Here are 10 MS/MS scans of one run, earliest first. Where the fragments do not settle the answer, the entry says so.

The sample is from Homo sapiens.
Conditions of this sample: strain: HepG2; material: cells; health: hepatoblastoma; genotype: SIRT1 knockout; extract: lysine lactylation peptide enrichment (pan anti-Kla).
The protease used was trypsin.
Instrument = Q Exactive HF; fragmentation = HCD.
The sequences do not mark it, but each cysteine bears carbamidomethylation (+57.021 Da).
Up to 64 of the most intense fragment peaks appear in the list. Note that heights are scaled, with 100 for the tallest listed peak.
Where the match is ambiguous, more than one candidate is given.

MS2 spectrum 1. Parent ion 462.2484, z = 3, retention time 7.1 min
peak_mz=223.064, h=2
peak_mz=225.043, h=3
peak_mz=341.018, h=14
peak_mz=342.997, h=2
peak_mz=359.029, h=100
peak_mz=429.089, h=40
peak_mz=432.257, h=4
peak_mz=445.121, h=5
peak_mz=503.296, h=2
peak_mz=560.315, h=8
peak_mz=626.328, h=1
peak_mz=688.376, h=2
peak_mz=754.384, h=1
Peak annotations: y3 +GK[Lactyl]R 432.257 | y4 +A 503.296 | y5 +G 560.315 | y7 +GA 688.376 | b8 626.328 | b10 +AG 754.384
Suggested sequence: GKPASGAGAGAGAGK[Lactyl]R
Assignment confidence: 40%
Precursor neutral mass: 1383.723 Da

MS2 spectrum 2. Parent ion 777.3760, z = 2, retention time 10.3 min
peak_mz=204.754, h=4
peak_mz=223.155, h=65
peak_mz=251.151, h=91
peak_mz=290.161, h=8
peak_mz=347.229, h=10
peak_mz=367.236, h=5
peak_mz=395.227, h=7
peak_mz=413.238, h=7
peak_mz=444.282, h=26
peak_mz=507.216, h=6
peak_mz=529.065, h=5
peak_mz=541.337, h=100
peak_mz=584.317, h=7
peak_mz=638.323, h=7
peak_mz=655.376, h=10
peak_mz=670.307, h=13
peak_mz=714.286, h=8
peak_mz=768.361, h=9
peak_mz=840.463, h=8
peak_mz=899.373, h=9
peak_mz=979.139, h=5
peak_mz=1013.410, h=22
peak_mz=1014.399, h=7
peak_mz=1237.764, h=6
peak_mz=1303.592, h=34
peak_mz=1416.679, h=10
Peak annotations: y2 +K[Lactyl]K 347.229 | y3 +P 444.282 | y4 +P 541.337 | y5 +N 655.376 | y7 +GQ 840.463 | y11 1303.592 | y12 +L 1416.679 | b2 +HL 251.151 | b6 714.286 | b8 +GQ 899.373 | b9 +N 1013.410 | b9++ 507.216 | a2 223.155 | precursor-H2O++ 768.361 | PPK[Lactyl] internal 395.227
Suggested sequence: HLSTCDGQNPPK[Lactyl]K
Assignment confidence: 90%
Calculated monoisotopic mass: 1552.7304 Da; Bonds covered: 7 of 12; From protein: NF-kappa-B-repressing factor (NKRF, O15226); Location: 33-45; Precursor neutral mass: 1552.737 Da; Order taken from the database: S3-D6, G7-Q8, K12-K13

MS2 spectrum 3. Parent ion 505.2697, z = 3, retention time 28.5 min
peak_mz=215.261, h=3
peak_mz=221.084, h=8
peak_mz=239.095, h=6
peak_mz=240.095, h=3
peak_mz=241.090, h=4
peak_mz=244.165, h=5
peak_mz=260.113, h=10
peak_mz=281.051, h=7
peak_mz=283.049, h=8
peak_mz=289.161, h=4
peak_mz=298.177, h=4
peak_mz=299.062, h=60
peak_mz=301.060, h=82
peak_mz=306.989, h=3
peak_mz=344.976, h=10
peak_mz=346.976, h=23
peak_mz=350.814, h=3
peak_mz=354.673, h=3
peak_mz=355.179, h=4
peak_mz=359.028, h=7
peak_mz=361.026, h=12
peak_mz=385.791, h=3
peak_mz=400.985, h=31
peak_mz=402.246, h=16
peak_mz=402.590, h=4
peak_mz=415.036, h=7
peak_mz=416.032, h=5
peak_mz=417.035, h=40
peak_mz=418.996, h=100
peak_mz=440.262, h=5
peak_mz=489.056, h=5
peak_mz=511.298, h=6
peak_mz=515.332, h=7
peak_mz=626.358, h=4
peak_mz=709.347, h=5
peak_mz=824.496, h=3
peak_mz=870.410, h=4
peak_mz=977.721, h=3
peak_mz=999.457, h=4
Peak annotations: y2 +NR 289.161 | y3 +L 402.246 | y4 +I 515.332 | b2 +K[Lactyl]P 298.177 | b5 +KAE 626.358 | b7 +ED 870.410 | b8 +E 999.457
Suggested sequence: K[Lactyl]PKAEEDEILNR
Assignment confidence: 40%
Precursor neutral mass: 1512.787 Da

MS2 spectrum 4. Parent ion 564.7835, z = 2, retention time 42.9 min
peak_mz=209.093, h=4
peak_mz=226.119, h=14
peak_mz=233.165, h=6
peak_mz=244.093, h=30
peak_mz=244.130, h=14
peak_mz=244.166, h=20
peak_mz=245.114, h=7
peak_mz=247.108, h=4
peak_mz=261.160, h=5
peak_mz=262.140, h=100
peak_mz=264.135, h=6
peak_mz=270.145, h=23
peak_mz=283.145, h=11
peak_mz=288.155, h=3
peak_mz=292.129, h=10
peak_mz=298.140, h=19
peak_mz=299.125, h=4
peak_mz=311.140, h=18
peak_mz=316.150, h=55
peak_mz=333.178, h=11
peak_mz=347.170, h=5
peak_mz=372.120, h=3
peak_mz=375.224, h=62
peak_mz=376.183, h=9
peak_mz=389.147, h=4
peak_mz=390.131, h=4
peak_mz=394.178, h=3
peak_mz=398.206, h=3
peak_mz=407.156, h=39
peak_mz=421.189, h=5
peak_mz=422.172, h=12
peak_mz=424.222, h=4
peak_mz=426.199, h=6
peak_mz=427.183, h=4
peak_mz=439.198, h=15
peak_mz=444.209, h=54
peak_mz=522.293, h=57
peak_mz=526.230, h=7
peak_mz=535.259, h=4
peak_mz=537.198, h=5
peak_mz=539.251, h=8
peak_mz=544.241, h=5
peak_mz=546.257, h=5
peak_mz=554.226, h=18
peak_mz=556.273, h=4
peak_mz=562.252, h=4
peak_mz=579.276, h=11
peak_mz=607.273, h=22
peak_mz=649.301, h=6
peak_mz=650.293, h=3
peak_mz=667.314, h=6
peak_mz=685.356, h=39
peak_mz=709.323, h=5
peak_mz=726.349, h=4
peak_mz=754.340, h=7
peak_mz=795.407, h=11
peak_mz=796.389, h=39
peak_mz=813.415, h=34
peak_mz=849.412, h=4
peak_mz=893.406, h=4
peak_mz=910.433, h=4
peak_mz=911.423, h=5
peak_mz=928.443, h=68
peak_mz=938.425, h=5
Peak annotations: y2 +DK 262.140 | y3 +L 375.224 | y4 +F 522.293 | y5 +Y 685.356 | y6 +Q 813.415 | y7 +D 928.443 | b2 +K[Lactyl]D 316.150 | b3 +Q 444.209 | b4 +Y 607.273 | b5 +F 754.340 | y2-H2O 244.130 | y2-NH3 245.114 | y6-H2O 795.407 | y6-NH3 796.389 | y6-H2O++ 398.206 | y7-H2O 910.433 | y7-NH3 911.423 | b2-H2O 298.140 | b2-NH3 299.125 | b3-H2O 426.199 | b3-NH3 427.183 | b6-H2O 849.412 | a2 288.155 | a4 579.276 | a5 726.349 | precursor-NH3++ 556.273 | FL-CO internal 233.165 | DQ internal 244.093 | FL internal 261.160 | QY-CO internal 264.135 | YF-CO internal 283.145 | QY internal 292.129 | YF internal 311.140 | DQY internal 407.156 | YFL internal 424.222 | QYF internal 439.198 | YFLD internal 539.251 | DQYF internal 554.226
Suggested sequence: K[Lactyl]DQYFLDK
Assignment confidence: 75%
Precursor neutral mass: 1127.552 Da

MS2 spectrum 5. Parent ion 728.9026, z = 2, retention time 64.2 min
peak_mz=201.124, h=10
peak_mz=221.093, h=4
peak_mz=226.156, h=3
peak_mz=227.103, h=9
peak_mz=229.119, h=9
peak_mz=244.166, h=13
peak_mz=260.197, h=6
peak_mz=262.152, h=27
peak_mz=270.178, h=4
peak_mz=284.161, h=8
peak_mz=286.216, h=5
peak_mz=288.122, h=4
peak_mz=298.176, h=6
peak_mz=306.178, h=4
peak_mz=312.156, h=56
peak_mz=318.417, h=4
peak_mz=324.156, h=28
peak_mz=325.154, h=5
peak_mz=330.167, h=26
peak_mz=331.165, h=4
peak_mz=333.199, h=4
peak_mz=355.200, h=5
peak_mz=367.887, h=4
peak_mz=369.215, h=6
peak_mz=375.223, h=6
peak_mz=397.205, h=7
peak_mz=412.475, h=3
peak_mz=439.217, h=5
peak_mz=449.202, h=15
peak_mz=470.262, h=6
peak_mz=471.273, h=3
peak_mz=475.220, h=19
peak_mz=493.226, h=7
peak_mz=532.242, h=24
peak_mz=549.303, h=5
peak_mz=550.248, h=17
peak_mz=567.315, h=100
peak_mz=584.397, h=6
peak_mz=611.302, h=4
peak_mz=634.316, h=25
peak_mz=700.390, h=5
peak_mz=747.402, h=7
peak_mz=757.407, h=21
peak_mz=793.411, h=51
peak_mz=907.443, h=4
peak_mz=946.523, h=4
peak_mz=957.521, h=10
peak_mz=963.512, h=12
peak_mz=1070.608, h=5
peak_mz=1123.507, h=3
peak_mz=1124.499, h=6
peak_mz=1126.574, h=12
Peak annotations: y2 +LK 260.197 | y3 +D 375.223 | y8 957.521 | y9 +L 1070.608 | b2 +VE 229.119 | b6 700.390 | b7 +G 757.407 | y8-H2O++ 470.262 | a2 201.124
Suggested sequence: VEGTLK[Lactyl]GPEVDLK
Assignment confidence: 40%
Precursor neutral mass: 1455.791 Da

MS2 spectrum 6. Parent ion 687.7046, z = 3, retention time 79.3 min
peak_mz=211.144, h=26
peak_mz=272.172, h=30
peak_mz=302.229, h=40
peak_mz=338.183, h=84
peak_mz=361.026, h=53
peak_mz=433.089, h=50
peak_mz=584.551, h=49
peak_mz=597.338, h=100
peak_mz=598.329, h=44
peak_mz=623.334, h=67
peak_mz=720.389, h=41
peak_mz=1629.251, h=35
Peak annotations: y2 +PR 272.172 | y5 +PEV 597.338 | b2 +HK[Lactyl] 338.183 | b4 +WV 623.334 | b5 +P 720.389 | PL internal 211.144
Suggested sequence: HK[Lactyl]WVPLQIDM[Oxidation]KPEVPR
Assignment confidence: 40%
Precursor neutral mass: 2060.092 Da

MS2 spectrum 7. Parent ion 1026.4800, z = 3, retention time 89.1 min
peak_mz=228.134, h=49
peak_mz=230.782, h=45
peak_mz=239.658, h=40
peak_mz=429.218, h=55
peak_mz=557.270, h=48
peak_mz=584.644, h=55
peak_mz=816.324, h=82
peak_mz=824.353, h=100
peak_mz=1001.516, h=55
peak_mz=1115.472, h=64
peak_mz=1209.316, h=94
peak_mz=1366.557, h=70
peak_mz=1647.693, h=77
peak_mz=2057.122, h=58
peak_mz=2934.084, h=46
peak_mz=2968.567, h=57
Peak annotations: y7 816.324 | y10 +GLE 1115.472 | y15 1647.693 | y15++ 824.353 | b2 +LN 228.134 | b8 1001.516 | PAIM[Oxidation] internal 429.218
Suggested sequence: LNVCVSK[Lactyl]QPAIM[Oxidation]PGQSYGLEDGSCSYK isolated at M+1
Assignment confidence: 40%
Precursor neutral mass: 3076.418 Da (M+1 peak)

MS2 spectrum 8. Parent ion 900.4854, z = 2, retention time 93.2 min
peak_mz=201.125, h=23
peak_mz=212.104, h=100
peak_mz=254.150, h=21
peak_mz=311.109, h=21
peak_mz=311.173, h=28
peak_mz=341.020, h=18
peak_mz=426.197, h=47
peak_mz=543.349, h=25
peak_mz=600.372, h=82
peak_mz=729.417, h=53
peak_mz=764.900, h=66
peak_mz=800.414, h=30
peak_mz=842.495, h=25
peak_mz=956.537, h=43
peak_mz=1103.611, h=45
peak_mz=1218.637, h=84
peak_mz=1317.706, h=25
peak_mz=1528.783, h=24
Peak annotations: y4 543.349 | y5 +G 600.372 | y6 +E 729.417 | y7 +L 842.495 | y8 +N 956.537 | y9 +F 1103.611 | y10 +D 1218.637 | y11 +V 1317.706 | y13 +PN 1528.783 | y13++ 764.900 | y14++ +A 800.414 | b2 +IS 201.125 | b3-H2O 254.150 | PN internal 212.104 | PNV internal 311.173 | PNVD internal 426.197
Suggested sequence: ISAPNVDFNLEGPK[Lactyl]VK
Assignment confidence: 70%
Precursor neutral mass: 1798.956 Da

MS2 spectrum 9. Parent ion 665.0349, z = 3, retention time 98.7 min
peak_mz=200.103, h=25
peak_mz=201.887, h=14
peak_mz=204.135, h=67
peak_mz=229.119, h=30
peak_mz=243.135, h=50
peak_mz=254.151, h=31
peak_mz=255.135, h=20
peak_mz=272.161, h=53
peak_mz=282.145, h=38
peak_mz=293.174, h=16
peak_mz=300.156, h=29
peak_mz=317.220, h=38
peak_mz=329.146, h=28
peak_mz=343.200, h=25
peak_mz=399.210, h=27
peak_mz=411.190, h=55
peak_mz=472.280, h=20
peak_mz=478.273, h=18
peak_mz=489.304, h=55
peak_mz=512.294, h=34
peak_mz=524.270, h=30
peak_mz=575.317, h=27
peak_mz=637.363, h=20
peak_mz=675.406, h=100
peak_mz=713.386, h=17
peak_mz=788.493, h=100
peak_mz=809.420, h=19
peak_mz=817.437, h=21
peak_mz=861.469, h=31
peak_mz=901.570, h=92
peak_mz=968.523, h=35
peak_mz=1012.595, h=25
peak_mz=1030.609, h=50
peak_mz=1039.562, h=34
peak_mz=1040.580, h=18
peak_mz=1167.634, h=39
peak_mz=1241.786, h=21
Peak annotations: y3 +SHR 399.210 | y4 +L 512.294 | y8 968.523 | y9 +A 1039.562 | y10 +Q 1167.634 | y15++ 861.469 | b2 +AK[Lactyl] 272.161 | b3 +A 343.200 | b6 +QEL 713.386 | y10-H2O++ 575.317 | y14-NH3++ 817.437 | b2-H2O 254.151 | b2-NH3 255.135 | AQE internal 329.146
Suggested sequence: AK[Lactyl]AQELIQATNQILSHR
Assignment confidence: 90%
Calculated monoisotopic mass: 1992.0752 Da; Bonds covered: 8 of 16; From protein: Splicing factor, arginine/serine-rich 19 (SCAF1, Q9H7N4); Location: 1122-1138; Precursor neutral mass: 1992.083 Da; Order taken from the database: A1-K2, Q4-L6, T10-I13, S15-R17

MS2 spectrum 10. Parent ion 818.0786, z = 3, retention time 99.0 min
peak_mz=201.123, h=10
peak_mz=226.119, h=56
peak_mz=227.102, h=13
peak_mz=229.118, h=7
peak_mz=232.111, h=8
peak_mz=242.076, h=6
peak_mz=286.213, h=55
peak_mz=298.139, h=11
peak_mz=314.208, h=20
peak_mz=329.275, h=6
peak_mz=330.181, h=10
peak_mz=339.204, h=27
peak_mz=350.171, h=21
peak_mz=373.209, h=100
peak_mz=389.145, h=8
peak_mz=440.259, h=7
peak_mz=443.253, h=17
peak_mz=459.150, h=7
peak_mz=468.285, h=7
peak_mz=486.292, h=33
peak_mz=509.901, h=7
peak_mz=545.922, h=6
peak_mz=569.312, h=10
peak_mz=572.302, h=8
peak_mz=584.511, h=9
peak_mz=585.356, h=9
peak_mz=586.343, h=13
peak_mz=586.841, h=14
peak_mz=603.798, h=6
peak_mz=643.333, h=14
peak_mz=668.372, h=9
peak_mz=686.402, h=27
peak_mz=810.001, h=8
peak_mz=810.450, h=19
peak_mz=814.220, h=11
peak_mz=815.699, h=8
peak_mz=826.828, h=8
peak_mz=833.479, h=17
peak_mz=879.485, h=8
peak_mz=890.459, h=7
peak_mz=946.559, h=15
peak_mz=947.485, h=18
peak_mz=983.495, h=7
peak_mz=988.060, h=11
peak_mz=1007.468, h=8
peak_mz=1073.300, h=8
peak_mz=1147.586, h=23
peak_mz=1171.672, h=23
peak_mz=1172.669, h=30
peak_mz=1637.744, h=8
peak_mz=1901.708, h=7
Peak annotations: y3 +PEK 373.209 | y4 +L 486.292 | y5 +V 585.356 | y6 +T 686.402 | y7 +F 833.479 | y8 +L 946.559 | y10 +PQ 1171.672 | y10++ 586.343 | b2 +K[Lactyl]I 314.208 | b3 +E 443.253 | b4 +E 572.302 | b5 +A 643.333 | y4-H2O 468.285 | a2 286.213 | TV internal 201.123 | PQ internal 226.119 | PE internal 227.102 | PQL internal 339.204 | y10++ isotope 586.841 | y10 isotope 1172.669
Suggested sequence: K[Lactyl]IEEAM[Oxidation]DGSETPQLFTVLPEK isolated at M+2
Assignment confidence: 90%
Calculated monoisotopic mass: 2449.1934 Da; Bonds covered: 11 of 20; From protein: Splicing factor 3B subunit 2 (SF3B2, Q13435); Location: 770-790; Precursor neutral mass: 2451.214 Da (M+2 peak); Order taken from the database: K1-I2, M6-T11, P12-Q13, P19-K21